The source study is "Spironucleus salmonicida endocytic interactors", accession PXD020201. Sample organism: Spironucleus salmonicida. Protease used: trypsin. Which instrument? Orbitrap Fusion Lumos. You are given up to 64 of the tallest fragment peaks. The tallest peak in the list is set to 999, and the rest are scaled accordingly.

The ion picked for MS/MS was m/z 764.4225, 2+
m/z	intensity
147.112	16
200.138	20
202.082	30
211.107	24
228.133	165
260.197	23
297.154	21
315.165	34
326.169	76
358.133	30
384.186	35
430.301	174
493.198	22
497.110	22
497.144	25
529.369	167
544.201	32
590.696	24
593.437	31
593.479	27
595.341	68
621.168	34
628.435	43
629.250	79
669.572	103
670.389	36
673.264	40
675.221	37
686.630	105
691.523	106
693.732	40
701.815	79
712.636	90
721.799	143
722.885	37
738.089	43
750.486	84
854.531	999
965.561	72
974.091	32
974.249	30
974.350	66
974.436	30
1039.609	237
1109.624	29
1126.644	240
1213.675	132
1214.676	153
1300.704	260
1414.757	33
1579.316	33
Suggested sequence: INSSSGQPEVVGLLK, almost certain
Modifications: none; Molecular formula: C66H114N18O23; Monoisotopic mass: 1526.8304 Da; Matched intensity: 68%; Bond coverage: 11 of 14; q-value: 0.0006; Precursor neutral mass: 1526.830 Da
Peak annotations:
147.112 → y1
200.138 → a2
202.082 → int. NS
211.107 → b2-NH3
228.133 → b2
260.197 → y2
297.154 → b3-H2O
315.165 → b3
326.169 → int. PEV
384.186 → b4-H2O
430.301 → y4
529.369 → y5
595.341 → int. PEVVGL
628.435 → y6
854.531 → y8
965.561 → y9-NH3
1039.609 → y10
1109.624 → y11-NH3
1126.644 → y11
1213.675 → y12
1214.676 → y12 13C
1300.704 → y13
1414.757 → y14